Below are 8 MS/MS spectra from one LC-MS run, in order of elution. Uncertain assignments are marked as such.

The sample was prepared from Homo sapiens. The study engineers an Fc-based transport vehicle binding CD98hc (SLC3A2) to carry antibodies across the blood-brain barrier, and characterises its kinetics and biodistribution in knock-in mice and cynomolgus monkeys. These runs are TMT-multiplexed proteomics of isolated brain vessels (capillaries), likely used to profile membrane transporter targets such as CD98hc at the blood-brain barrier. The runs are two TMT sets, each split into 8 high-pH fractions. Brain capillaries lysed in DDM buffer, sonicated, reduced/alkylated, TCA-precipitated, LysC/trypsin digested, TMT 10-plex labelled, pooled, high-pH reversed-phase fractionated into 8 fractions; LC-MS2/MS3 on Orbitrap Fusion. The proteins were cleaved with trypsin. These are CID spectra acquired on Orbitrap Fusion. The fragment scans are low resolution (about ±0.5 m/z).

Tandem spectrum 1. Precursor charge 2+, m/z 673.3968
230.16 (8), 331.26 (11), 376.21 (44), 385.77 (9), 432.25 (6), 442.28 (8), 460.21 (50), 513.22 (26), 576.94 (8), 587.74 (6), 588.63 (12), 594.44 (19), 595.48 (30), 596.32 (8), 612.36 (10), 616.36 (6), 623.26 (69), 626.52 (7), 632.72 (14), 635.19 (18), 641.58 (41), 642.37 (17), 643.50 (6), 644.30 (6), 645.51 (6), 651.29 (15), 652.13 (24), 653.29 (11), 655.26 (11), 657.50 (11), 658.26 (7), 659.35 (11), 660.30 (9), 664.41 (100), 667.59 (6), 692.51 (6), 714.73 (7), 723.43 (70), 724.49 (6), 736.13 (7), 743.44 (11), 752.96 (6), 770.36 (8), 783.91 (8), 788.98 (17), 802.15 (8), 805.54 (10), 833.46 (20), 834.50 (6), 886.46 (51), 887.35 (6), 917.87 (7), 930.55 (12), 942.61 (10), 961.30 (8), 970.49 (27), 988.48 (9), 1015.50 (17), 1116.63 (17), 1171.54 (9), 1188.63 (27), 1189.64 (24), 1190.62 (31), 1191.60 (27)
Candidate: [TMT6plex]-TEYPLHK[TMT6plex] [confident]
Matched peaks:
230.16 8 n/a
331.26 11 b1
376.21 44 y1
385.77 9 n/a
432.25 6 a2
442.28 8 b2-H2O
460.21 50 b2
513.22 26 y2
576.94 8 n/a
587.74 6 n/a
588.63 12 n/a
594.44 19 n/a
595.48 30 n/a
596.32 8 n/a
612.36 10 n/a
616.36 6 n/a
623.26 69 b3
626.52 7 y3
632.72 14 n/a
635.19 18 n/a
641.58 41 n/a
642.37 17 n/a
643.50 6 n/a
644.30 6 n/a
645.51 6 n/a
651.29 15 n/a
652.13 24 n/a
653.29 11 n/a
655.26 11 n/a
657.50 11 n/a
658.26 7 n/a
659.35 11 n/a
660.30 9 n/a
664.41 100 parent-H2O^2+
667.59 6 n/a
692.51 6 n/a
714.73 7 n/a
723.43 70 y4
724.49 6 y4 13C
736.13 7 n/a
743.44 11 n/a
752.96 6 n/a
770.36 8 n/a
783.91 8 n/a
788.98 17 n/a
802.15 8 n/a
805.54 10 n/a
833.46 20 b5
834.50 6 b5 13C
886.46 51 y5
887.35 6 y5 13C
917.87 7 n/a
930.55 12 n/a
942.61 10 n/a
961.30 8 n/a
970.49 27 b6
988.48 9 n/a
1015.50 17 y6
1116.63 17 n/a
1171.54 9 n/a
1188.63 27 n/a
1189.64 24 n/a
1190.62 31 n/a
1191.60 27 n/a

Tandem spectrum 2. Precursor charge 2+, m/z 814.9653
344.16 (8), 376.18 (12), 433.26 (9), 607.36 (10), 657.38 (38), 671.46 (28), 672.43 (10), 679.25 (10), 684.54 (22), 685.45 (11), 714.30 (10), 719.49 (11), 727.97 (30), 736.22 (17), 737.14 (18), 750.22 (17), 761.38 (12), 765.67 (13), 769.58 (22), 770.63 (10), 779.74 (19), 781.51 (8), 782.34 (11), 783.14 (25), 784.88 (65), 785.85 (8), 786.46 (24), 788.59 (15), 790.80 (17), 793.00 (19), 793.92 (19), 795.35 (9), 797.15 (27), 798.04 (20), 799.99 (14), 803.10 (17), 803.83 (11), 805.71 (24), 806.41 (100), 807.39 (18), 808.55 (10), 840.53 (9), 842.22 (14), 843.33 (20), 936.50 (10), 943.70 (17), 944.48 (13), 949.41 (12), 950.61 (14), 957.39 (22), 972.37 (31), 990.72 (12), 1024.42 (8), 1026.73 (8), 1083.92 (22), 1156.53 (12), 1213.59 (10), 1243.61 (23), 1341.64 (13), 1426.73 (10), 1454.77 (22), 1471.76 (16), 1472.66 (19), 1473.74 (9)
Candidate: [TMT6plex]-RSIQEELQQLR [confident]
Matched peaks:
344.16 8 n/a
376.18 12 n/a
433.26 9 n/a
607.36 10 n/a
657.38 38 y5
671.46 28 n/a
672.43 10 n/a
679.25 10 n/a
684.54 22 n/a
685.45 11 n/a
714.30 10 b4
719.49 11 n/a
727.97 30 b10^2+
736.22 17 n/a
737.14 18 n/a
750.22 17 n/a
761.38 12 n/a
765.67 13 n/a
769.58 22 n/a
770.63 10 n/a
779.74 19 n/a
781.51 8 n/a
782.34 11 n/a
783.14 25 n/a
784.88 65 n/a
785.85 8 n/a
786.46 24 y6
788.59 15 n/a
790.80 17 n/a
793.00 19 n/a
793.92 19 n/a
795.35 9 n/a
797.15 27 n/a
798.04 20 n/a
799.99 14 n/a
803.10 17 n/a
803.83 11 n/a
805.71 24 n/a
806.41 100 parent-H2O^2+
807.39 18 n/a
808.55 10 n/a
840.53 9 n/a
842.22 14 n/a
843.33 20 b5
936.50 10 n/a
943.70 17 n/a
944.48 13 n/a
949.41 12 n/a
950.61 14 n/a
957.39 22 n/a
972.37 31 b6
990.72 12 n/a
1024.42 8 n/a
1026.73 8 n/a
1083.92 22 n/a
1156.53 12 y9
1213.59 10 b8
1243.61 23 y10
1341.64 13 b9
1426.73 10 a10
1454.77 22 b10
1471.76 16 n/a
1472.66 19 n/a
1473.74 9 n/a

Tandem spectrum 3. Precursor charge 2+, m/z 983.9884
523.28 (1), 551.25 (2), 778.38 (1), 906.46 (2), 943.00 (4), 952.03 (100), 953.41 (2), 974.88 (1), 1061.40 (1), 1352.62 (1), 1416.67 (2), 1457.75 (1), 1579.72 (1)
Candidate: [TMT6plex]-SAYGGLQTSSYLM[Oxidation]STR [probable]
Matched peaks:
523.28 1 a3
551.25 2 b3
778.38 1 b6
906.46 2 b7
943.00 4 n/a
952.03 100 n/a
953.41 2 n/a
974.88 1 n/a
1061.40 1 n/a
1352.62 1 n/a
1416.67 2 y13
1457.75 1 b12
1579.72 1 n/a

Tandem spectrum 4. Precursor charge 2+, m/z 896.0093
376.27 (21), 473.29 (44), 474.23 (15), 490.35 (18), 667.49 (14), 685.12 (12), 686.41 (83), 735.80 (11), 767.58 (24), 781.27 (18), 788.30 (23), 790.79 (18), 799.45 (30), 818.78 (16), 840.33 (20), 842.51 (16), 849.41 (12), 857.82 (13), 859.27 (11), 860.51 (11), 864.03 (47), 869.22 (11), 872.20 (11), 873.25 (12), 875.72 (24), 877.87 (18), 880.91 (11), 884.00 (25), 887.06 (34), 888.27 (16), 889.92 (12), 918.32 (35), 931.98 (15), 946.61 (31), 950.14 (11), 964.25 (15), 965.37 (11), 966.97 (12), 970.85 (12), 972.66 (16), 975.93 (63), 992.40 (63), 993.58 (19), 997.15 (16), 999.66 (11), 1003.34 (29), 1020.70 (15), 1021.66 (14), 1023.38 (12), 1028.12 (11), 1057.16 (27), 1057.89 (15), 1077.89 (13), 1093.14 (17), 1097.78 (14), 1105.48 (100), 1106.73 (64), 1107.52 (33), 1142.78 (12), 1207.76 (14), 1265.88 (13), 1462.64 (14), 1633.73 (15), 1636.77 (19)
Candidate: [TMT6plex]-VSENEGFIPVNK[TMT6plex] [confident]
Matched peaks:
376.27 21 y1
473.29 44 n/a
474.23 15 n/a
490.35 18 y2
667.49 14 n/a
685.12 12 n/a
686.41 83 y4
735.80 11 n/a
767.58 24 n/a
781.27 18 n/a
788.30 23 b5
790.79 18 n/a
799.45 30 y5
818.78 16 n/a
840.33 20 n/a
842.51 16 n/a
849.41 12 n/a
857.82 13 n/a
859.27 11 n/a
860.51 11 n/a
864.03 47 n/a
869.22 11 n/a
872.20 11 n/a
873.25 12 n/a
875.72 24 n/a
877.87 18 n/a
880.91 11 n/a
884.00 25 n/a
887.06 34 parent-H2O^2+
888.27 16 n/a
889.92 12 n/a
918.32 35 n/a
931.98 15 n/a
946.61 31 y6
950.14 11 n/a
964.25 15 n/a
965.37 11 n/a
966.97 12 n/a
970.85 12 n/a
972.66 16 n/a
975.93 63 n/a
992.40 63 b7
993.58 19 b7 13C
997.15 16 n/a
999.66 11 n/a
1003.34 29 n/a
1020.70 15 n/a
1021.66 14 n/a
1023.38 12 n/a
1028.12 11 n/a
1057.16 27 n/a
1057.89 15 n/a
1077.89 13 n/a
1093.14 17 n/a
1097.78 14 n/a
1105.48 100 b8
1106.73 64 n/a
1107.52 33 n/a
1142.78 12 n/a
1207.76 14 n/a
1265.88 13 n/a
1462.64 14 y11
1633.73 15 n/a
1636.77 19 n/a

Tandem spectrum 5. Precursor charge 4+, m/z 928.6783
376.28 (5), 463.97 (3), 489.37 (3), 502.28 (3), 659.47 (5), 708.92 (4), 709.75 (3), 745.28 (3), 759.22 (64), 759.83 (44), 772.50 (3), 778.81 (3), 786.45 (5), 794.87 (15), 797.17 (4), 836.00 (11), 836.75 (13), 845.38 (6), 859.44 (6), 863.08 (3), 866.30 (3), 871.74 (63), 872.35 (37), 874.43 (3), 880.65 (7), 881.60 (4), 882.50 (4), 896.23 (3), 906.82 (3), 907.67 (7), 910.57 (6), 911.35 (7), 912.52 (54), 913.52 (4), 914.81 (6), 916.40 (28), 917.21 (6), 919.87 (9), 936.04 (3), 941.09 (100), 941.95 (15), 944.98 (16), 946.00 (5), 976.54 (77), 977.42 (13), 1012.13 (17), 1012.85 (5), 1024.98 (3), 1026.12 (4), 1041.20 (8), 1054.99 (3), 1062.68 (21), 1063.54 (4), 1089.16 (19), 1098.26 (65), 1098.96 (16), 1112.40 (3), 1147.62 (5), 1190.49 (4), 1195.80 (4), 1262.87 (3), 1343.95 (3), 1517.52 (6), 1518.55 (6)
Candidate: [TMT6plex]-GSQFGC[Carbamidomethyl]C[Carbamidomethyl]YDNVATAAGPLGEGC[Carbamidomethyl]VGQPSHAYPVR [probable]
Matched peaks:
376.28 5 n/a
463.97 3 n/a
489.37 3 n/a
502.28 3 b3
659.47 5 n/a
708.92 4 n/a
709.75 3 n/a
745.28 3 n/a
759.22 64 b11^2+
759.83 44 n/a
772.50 3 n/a
778.81 3 n/a
786.45 5 n/a
794.87 15 b12^2+
797.17 4 n/a
836.00 11 y25-H2O^3+
836.75 13 n/a
845.38 6 n/a
859.44 6 n/a
863.08 3 n/a
866.30 3 b6
871.74 63 n/a
872.35 37 n/a
874.43 3 n/a
880.65 7 n/a
881.60 4 n/a
882.50 4 n/a
896.23 3 n/a
906.82 3 n/a
907.67 7 n/a
910.57 6 n/a
911.35 7 n/a
912.52 54 y17^2+
913.52 4 n/a
914.81 6 n/a
916.40 28 b15^2+
917.21 6 n/a
919.87 9 n/a
936.04 3 n/a
941.09 100 y18^2+
941.95 15 n/a
944.98 16 b16^2+
946.00 5 n/a
976.54 77 y19^2+
977.42 13 n/a
1012.13 17 y20^2+
1012.85 5 n/a
1024.98 3 n/a
1026.12 4 n/a
1041.20 8 n/a
1054.99 3 n/a
1062.68 21 y21^2+
1063.54 4 n/a
1089.16 19 y22-H2O^2+
1098.26 65 y22^2+
1098.96 16 n/a
1112.40 3 n/a
1147.62 5 y23^2+
1190.49 4 n/a
1195.80 4 n/a
1262.87 3 n/a
1343.95 3 n/a
1517.52 6 b11
1518.55 6 b11 13C

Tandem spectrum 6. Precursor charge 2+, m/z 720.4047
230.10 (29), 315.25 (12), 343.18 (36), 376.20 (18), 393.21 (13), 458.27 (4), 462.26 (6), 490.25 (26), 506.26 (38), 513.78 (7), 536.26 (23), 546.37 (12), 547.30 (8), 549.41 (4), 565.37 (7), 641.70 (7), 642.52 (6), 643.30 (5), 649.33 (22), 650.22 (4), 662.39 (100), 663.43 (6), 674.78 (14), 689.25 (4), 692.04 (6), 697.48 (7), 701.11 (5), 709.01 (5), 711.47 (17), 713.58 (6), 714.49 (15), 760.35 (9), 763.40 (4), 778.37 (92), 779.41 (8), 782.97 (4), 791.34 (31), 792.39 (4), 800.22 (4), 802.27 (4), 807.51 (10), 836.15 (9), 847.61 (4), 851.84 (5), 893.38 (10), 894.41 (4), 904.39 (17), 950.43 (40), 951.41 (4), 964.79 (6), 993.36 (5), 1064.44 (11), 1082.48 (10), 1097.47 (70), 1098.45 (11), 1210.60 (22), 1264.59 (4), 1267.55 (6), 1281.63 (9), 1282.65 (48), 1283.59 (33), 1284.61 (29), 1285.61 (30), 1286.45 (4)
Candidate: [TMT6plex]-M[Oxidation]LGHLVSNAPR [possible]
Matched peaks:
230.10 29 n/a
315.25 12 n/a
343.18 36 y3
376.20 18 n/a
393.21 13 n/a
458.27 4 n/a
462.26 6 a2
490.25 26 b2
506.26 38 n/a
513.78 7 n/a
536.26 23 n/a
546.37 12 n/a
547.30 8 n/a
549.41 4 n/a
565.37 7 n/a
641.70 7 n/a
642.52 6 n/a
643.30 5 n/a
649.33 22 n/a
650.22 4 n/a
662.39 100 n/a
663.43 6 n/a
674.78 14 n/a
689.25 4 n/a
692.04 6 n/a
697.48 7 n/a
701.11 5 n/a
709.01 5 n/a
711.47 17 parent-H2O^2+
713.58 6 n/a
714.49 15 n/a
760.35 9 n/a
763.40 4 n/a
778.37 92 n/a
779.41 8 n/a
782.97 4 n/a
791.34 31 n/a
792.39 4 n/a
800.22 4 n/a
802.27 4 n/a
807.51 10 n/a
836.15 9 n/a
847.61 4 n/a
851.84 5 n/a
893.38 10 y8
894.41 4 y8 13C
904.39 17 n/a
950.43 40 y9
951.41 4 y9 13C
964.79 6 n/a
993.36 5 n/a
1064.44 11 n/a
1082.48 10 n/a
1097.47 70 b8
1098.45 11 b8 13C
1210.60 22 n/a
1264.59 4 n/a
1267.55 6 n/a
1281.63 9 n/a
1282.65 48 n/a
1283.59 33 n/a
1284.61 29 n/a
1285.61 30 n/a
1286.45 4 n/a

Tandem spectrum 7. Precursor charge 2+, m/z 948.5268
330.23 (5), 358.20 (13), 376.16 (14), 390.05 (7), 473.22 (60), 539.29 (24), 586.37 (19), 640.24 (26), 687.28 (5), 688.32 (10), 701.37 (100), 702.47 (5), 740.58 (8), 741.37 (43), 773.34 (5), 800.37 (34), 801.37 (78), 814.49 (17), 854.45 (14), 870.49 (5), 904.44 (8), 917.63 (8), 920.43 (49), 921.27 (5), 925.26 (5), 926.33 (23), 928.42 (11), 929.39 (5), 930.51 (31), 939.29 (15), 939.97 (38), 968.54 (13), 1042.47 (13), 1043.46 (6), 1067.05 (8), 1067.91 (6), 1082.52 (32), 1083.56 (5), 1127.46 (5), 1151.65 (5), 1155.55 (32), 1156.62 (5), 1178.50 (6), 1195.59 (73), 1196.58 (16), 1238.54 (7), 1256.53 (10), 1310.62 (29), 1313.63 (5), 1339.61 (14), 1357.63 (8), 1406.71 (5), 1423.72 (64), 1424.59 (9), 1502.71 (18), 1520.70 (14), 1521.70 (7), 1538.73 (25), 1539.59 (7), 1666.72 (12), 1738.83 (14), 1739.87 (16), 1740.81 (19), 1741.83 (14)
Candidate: [TMT6plex]-QDLDINNITTYK[TMT6plex] [confident]
Matched peaks:
330.23 5 a1
358.20 13 b1
376.16 14 y1
390.05 7 n/a
473.22 60 b2
539.29 24 y2
586.37 19 b3
640.24 26 y3
687.28 5 n/a
688.32 10 n/a
701.37 100 b4
702.47 5 b4 13C
740.58 8 n/a
741.37 43 y4
773.34 5 n/a
800.37 34 n/a
801.37 78 n/a
814.49 17 b5
854.45 14 y5
870.49 5 n/a
904.44 8 n/a
917.63 8 n/a
920.43 49 n/a
921.27 5 n/a
925.26 5 n/a
926.33 23 n/a
928.42 11 b6
929.39 5 b6 13C
930.51 31 n/a
939.29 15 parent-H2O^2+
939.97 38 n/a
968.54 13 y6
1042.47 13 b7
1043.46 6 b7 13C
1067.05 8 n/a
1067.91 6 n/a
1082.52 32 y7
1083.56 5 y7 13C
1127.46 5 n/a
1151.65 5 n/a
1155.55 32 b8
1156.62 5 b8 13C
1178.50 6 y8-NH3
1195.59 73 y8
1196.58 16 y8 13C
1238.54 7 b9-H2O
1256.53 10 b9
1310.62 29 y9
1313.63 5 n/a
1339.61 14 b10-H2O
1357.63 8 b10
1406.71 5 y10-NH3
1423.72 64 y10
1424.59 9 y10 13C
1502.71 18 b11-H2O
1520.70 14 b11
1521.70 7 n/a
1538.73 25 y11
1539.59 7 y11 13C
1666.72 12 n/a
1738.83 14 n/a
1739.87 16 n/a
1740.81 19 n/a
1741.83 14 n/a

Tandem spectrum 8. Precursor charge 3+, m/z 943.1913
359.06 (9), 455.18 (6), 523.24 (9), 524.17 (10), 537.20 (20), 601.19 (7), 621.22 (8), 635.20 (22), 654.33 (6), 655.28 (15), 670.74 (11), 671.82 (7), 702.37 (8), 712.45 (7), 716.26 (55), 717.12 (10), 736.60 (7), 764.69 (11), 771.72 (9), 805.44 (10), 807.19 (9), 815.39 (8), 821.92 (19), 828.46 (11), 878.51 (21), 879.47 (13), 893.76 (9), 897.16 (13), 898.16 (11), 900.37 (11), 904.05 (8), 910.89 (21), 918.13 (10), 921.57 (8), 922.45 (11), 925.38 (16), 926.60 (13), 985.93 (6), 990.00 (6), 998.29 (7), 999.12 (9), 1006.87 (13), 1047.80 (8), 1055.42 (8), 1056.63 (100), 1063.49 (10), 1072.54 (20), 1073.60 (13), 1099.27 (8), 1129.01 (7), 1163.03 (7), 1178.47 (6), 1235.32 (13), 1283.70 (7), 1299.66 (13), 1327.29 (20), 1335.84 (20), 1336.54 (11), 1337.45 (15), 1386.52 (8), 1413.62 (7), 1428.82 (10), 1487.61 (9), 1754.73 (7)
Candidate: [TMT6plex]-EIEDK[TMT6plex]PVATSNIQELQAQISR [confident]
Matched peaks:
359.06 9 b1
455.18 6 n/a
523.24 9 n/a
524.17 10 n/a
537.20 20 b5^2+ or y9^2+
601.19 7 b3
621.22 8 n/a
635.20 22 n/a
654.33 6 n/a
655.28 15 n/a
670.74 11 b8^2+
671.82 7 n/a
702.37 8 y6
712.45 7 n/a
716.26 55 b4
717.12 10 b4 13C
736.60 7 n/a
764.69 11 n/a
771.72 9 n/a
805.44 10 n/a
807.19 9 n/a
815.39 8 y7
821.92 19 b11^2+
828.46 11 n/a
878.51 21 n/a
879.47 13 n/a
893.76 9 n/a
897.16 13 n/a
898.16 11 n/a
900.37 11 n/a
904.05 8 n/a
910.89 21 n/a
918.13 10 n/a
921.57 8 n/a
922.45 11 n/a
925.38 16 n/a
926.60 13 n/a
985.93 6 n/a
990.00 6 n/a
998.29 7 b14-H2O^2+
999.12 9 n/a
1006.87 13 b14^2+
1047.80 8 y17-H2O^2+
1055.42 8 n/a
1056.63 100 y17^2+
1063.49 10 b15^2+
1072.54 20 y9
1073.60 13 n/a
1099.27 8 n/a
1129.01 7 n/a
1163.03 7 b17^2+
1178.47 6 y19^2+
1235.32 13 y20^2+
1283.70 7 b19^2+
1299.66 13 y11
1327.29 20 b20^2+
1335.84 20 n/a
1336.54 11 n/a
1337.45 15 n/a
1386.52 8 y12
1413.62 7 n/a
1428.82 10 n/a
1487.61 9 y13
1754.73 7 y16